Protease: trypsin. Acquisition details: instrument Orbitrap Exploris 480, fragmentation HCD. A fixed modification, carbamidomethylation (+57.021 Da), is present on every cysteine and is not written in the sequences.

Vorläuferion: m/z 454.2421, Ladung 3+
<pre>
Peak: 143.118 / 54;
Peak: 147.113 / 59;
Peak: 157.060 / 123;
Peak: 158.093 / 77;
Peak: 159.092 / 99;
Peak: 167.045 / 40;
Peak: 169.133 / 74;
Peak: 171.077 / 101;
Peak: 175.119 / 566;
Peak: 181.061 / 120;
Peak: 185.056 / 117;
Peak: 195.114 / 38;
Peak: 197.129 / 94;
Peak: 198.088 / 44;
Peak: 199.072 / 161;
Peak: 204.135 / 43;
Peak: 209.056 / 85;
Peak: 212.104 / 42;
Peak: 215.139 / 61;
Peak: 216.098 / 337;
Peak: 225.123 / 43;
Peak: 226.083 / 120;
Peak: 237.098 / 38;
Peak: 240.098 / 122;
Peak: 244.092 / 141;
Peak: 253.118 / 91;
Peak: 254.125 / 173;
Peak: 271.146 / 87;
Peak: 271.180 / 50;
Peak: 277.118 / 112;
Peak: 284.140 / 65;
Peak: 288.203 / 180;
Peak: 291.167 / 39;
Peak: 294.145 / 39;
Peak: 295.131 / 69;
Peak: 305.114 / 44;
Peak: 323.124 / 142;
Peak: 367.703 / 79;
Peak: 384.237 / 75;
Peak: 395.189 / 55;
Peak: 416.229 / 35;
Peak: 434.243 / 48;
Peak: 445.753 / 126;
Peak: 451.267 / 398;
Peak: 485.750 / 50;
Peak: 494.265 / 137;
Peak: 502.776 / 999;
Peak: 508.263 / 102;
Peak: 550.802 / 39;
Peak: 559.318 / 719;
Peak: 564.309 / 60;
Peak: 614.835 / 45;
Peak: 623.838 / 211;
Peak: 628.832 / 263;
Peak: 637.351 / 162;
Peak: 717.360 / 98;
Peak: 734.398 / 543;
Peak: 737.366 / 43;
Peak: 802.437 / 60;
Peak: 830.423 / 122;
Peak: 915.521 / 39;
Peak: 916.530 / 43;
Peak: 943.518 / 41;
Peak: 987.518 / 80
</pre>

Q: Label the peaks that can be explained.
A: y(1) 175.12 | y(2) 288.20 | y(3) 451.27 | y(4) 637.35 | y(5) 734.40 | y(5)^2+ 367.70 | y(6)^2+ 445.75 | y(7)^2+ 502.78 | y(8)^2+ 559.32 | y(9)^2+ 623.84 | y(9)^3+ 416.23 | b(2) 244.09 | y(1)-NH3 158.09 | y(2)-NH3 271.18 | y(3)-NH3 434.24 | y(7)-NH3 987.52 | y(7)-NH3^2+ 494.27 | y(8)-NH3^2+ 550.80 | y(9)-H2O^2+ 614.84 | b(2)-H2O 226.08 | a(2) 216.10 | internal PW 284.14 | internal LNR 384.24 | W immonium 159.09

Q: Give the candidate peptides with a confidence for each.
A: NELNRPWYIR
P(correct): 0.99
Other candidates: n/a